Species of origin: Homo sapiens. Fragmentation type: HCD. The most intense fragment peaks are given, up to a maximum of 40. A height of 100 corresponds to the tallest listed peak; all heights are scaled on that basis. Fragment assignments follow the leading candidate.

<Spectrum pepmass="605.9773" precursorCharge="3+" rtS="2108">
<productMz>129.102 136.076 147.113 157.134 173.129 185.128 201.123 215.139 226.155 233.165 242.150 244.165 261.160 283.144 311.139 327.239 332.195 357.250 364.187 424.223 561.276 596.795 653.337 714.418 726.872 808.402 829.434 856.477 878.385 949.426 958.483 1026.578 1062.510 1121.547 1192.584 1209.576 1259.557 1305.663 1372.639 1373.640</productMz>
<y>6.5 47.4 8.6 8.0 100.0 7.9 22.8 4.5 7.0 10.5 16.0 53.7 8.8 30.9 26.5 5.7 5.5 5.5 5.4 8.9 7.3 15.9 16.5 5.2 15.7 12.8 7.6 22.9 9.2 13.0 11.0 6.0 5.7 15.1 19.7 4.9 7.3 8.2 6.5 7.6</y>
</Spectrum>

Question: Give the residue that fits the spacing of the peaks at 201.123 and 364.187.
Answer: The residue matching the gap of 163.064 is tyrosine (Y), residue mass 163.063.

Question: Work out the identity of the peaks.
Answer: 173.129 = a2, 244.165 = y2, 136.076 = imm Y, 283.144 = int YF-CO, 311.139 = int YF, 201.123 = b2, 1192.584 = y10, 653.337 = y11^2+, 596.795 = y10^2+, 726.872 = y12^2+, 1121.547 = y9, 808.402 = y13^2+, 958.483 = y8, 233.165 = int FL-CO, 424.223 = int LYF, 261.160 = int FL, 147.113 = y1, 1305.663 = y11, 157.134 = int LA-CO, 185.128 = int LA, 829.434 = y7, 561.276 = y9^2+, 226.155 = y2-H2O, 129.102 = y1-H2O, 332.195 = int FLA, 357.250 = y3, 364.187 = b3, 714.418 = y6

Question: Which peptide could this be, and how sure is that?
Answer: SLYFLAYEDKNDIPK
How sure: high, 99%

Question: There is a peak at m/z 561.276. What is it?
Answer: The peak at m/z 561.276 is assigned to y9^2+, which represents the last 9 residues (YEDKNDIPK), charge 2+.

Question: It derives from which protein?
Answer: Lactoylglutathione lyase (GLO1, Q04760), residues 69 to 83.

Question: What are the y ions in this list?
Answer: y1, y2, y3, y6, y7, y8, y9, y10, y11, y12 and y13.

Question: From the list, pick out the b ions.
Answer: b2 and b3.